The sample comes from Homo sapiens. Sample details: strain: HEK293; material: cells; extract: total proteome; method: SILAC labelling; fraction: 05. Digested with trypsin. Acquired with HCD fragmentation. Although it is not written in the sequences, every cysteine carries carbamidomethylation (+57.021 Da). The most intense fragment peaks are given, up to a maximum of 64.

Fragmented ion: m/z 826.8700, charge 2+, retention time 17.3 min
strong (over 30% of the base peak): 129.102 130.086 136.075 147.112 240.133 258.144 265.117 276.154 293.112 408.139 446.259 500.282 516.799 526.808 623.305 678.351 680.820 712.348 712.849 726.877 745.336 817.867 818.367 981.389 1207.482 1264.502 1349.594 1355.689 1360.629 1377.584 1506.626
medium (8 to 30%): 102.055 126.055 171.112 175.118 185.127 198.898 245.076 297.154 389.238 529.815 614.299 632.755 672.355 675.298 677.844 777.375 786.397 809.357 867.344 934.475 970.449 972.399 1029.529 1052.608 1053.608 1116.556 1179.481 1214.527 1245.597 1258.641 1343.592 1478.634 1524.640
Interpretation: YEDESSRGGPEGLEK (0.99)
PTMs: none
Formula: C68H105N19O29
Calculated mass: 1651.7326 Da
Precursor error: -4.3 ppm
Share of listed intensity explained: 67%
From protein: Erythroid differentiation-related factor 1 (EDRF1, Q3B7T1)
Residues: 638-652
Fragment matches:
imm Y 136.075
y1+ 147.112
y2-H2O+ 258.144
y4+ 446.259
b11+ 1207.482
a2+ 265.117
b13+ 1377.584
b12+ 1264.502
b14+ 1506.626
y1-H2O+ 129.102
y12++ 623.305
a13+ 1349.594
y13++ 680.820
y2+ 276.154
b2+ 293.112
y1-NH3+ 130.086
precursor-H2O++ isotope 818.367
precursor-H2O++ 817.867
y7-NH3+ 712.348
y13+ 1360.629
b9+ 981.389
y14++ 745.336
b3+ 408.139
y11+ 1116.556
a14+ 1478.634
a11+ 1179.481
y8+ 786.397
b7+ 867.344
b12++ 632.755
y10+ 1029.529
y3+ 389.238
imm E 102.055
y12+ 1245.597
y13-NH3+ 1343.592
y6+ 672.355
int(GL) 171.112
y12-H2O++ 614.299
int(ED) 245.076